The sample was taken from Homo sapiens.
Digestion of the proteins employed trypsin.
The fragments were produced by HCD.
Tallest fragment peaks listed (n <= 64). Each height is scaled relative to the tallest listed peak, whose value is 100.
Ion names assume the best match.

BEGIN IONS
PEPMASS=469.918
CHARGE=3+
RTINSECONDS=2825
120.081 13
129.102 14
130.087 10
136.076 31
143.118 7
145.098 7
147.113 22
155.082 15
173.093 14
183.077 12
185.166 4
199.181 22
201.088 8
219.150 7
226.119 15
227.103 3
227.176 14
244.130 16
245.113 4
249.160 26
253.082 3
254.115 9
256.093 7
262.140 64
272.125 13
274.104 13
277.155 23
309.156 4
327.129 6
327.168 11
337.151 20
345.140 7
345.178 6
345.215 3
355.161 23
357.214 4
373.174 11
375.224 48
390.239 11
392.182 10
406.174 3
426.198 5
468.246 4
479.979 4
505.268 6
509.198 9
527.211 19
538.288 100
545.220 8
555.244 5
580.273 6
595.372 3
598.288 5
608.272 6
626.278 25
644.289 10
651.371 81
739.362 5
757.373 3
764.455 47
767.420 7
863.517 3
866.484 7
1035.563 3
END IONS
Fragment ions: y1 +K (147.113), y2 +D (262.140), y3 +L (375.224), y4 +Y (538.288), y5 +L (651.371), y6 +L (764.455), y7 +V (863.517), y9 +N[+0.9840]G (1035.563), b2 +EA (201.088), b3 +A (272.125), b4 +T (373.174), b6 +N[+0.9840]G (545.220), b7 +V (644.289), b8 +L (757.373), y1-18 (129.102), y1-17 (130.087), y2-17 (245.113), y3-18 (357.214), b2-18 (183.077), b3-18 (254.115), b4-18 (355.161), b6-18 (527.211), b7-18 (626.278), b8-18 (739.362), a2 (173.093), a3 (244.130), a4 (345.178), int(LL-28) (199.181), int(LL) (227.176), int(LY-28) (249.160), int(TN[+0.9840]G-18) (256.093), int(TN[+0.9840]G) (274.104), int(LY) (277.155), int(ATN[+0.9840]G) (345.140), int(LLY) (390.239), int(YLD) (392.182), int(LYLD) (505.268), immonium Y (136.076)
Top hit: EAATN[+0.9840]GVLLYLDK (confidence 0.99)
Elemental formula: C63H102N14O22 | Share of listed intensity explained: 80% | Bond coverage: 10 of 12 | Species: Homo sapiens | Precursor neutral mass: 1406.732 Da | Residues the ladder does not order: E1-A2, N5-G6